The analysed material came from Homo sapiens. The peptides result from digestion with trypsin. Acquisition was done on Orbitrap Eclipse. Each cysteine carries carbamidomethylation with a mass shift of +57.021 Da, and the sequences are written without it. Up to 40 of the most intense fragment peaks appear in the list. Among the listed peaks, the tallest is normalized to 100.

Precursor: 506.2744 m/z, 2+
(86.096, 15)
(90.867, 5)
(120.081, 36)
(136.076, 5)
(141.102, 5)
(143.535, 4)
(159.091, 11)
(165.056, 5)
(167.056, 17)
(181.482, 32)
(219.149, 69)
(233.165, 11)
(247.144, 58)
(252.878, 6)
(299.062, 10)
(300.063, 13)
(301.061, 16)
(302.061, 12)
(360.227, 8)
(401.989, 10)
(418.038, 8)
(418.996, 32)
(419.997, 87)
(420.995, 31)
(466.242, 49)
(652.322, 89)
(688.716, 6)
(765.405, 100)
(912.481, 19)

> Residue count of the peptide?
8 residues in total.

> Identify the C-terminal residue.
Arginine [R].

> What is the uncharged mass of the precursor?
(m/z − 1.00728) × 2 = 1010.534 Da.

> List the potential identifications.
* VFLWGSFR - 99%

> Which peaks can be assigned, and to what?
86.096 → L/I immonium
120.081 → F immonium
159.091 → W immonium
219.149 → a2
247.144 → b2
360.227 → b3
466.242 → y4
652.322 → y5
765.405 → y6
912.481 → y7

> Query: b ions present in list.
b2 and b3.

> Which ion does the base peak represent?
The peak at m/z 765.405 comes from y6, that is, the last 6 residues (LWGSFR), charge 1+.